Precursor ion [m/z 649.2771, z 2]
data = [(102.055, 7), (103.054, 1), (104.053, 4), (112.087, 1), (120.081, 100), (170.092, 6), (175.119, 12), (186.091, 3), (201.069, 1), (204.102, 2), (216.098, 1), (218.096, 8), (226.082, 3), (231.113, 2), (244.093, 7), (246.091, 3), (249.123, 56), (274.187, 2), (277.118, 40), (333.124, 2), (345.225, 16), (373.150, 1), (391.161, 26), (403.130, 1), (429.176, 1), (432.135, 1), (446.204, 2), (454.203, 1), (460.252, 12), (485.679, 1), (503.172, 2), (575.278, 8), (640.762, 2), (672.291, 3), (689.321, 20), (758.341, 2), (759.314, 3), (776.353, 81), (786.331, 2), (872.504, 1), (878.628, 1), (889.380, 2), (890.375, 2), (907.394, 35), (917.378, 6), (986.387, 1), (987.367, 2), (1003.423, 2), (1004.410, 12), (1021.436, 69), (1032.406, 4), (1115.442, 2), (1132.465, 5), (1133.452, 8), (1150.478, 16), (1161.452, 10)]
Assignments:
175.119	y1
274.187	y2
345.225	y3
460.252	y4
575.278	y5
689.321	y6
776.353	y7
907.394	y8
454.203	y8(2+)
1021.436	y9
1150.478	y10
277.118	b2
391.161	b3
672.291	y6-17
758.341	y7-18
889.380	y8-18
890.375	y8-17
1003.423	y9-18
1004.410	y9-17
1132.465	y10-18
1133.452	y10-17
373.150	b3-18
249.123	a2
640.762	precursor-17(2+)
216.098	internal EN-28
218.096	internal NM-28
226.082	internal EN-18
244.093	internal EN
246.091	internal NM
333.124	internal NMS
432.135	internal SNDD
102.055	imm(E)
104.053	imm(M)
112.087	imm(R-17)
120.081	imm(F)
Rank 1: FENMSNDDAVR
ID confidence: 99%
Modified residues: none; Chemical formula: C52H80N16O21S; Calculated monoisotopic mass: 1296.5405 Da; Precursor error: -0.6 ppm; Matched intensity: 91%; Residues the ladder does not order: none

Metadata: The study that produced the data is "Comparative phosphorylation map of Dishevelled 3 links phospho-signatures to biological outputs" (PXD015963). Sample species: Homo sapiens. Sample conditions: strain: HEK293T; material: cells, anti-FLAG immunoprecipitate (DVL3 gel band); genotype: FLAG-DVL3 overexpression; treatment: RIPK4 co-expression; extract: unenriched digest. The digesting enzyme was trypsin. The peptide ions were fragmented by HCD; the mass spectrometer was LTQ Orbitrap Elite.